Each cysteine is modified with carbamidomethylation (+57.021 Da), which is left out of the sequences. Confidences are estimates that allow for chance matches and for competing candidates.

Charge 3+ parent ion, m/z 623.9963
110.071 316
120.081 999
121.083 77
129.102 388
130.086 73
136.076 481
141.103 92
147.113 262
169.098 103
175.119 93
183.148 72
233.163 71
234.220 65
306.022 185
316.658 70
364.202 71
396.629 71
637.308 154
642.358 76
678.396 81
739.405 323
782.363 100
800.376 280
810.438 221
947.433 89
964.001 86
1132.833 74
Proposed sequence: (+42.01)-IHACLYFIAPTGHSLK
Confidence: high
PTMs: acetylation on the N-terminus
Formula: C87H132N22O22S
Monoisotopic mass: 1868.9607 Da
Mass error: +3.4 ppm
Protein match: Septin-11 (SEPTIN11, Q9NVA2)
Precursor neutral mass: 1868.967 Da
Residues the ladder does not order: I1-A3, C4-L5, T11-L15
Fragment ions:
120.081 Imm-F
136.076 Imm-Y
129.102 y1-H2O
739.405 y7
110.071 Imm-H
800.376 b6
147.113 y1
810.438 y8
637.308 b5
169.098 int(AP)
782.363 b6-H2O
141.103 int(AP-CO)
947.433 b7
121.083 Imm-F isotope
642.358 y6
130.086 y1-NH3
364.202 b3

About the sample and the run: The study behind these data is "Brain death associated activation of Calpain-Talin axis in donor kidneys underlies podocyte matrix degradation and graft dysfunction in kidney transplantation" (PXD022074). The origin of the sample is Homo sapiens. Conditions of this sample: run type: fraction series; material: kidney cortex biopsy, pooled; fraction: gel slice 13. Cleaved with trypsin. The mass spectrometer was Q Exactive HF.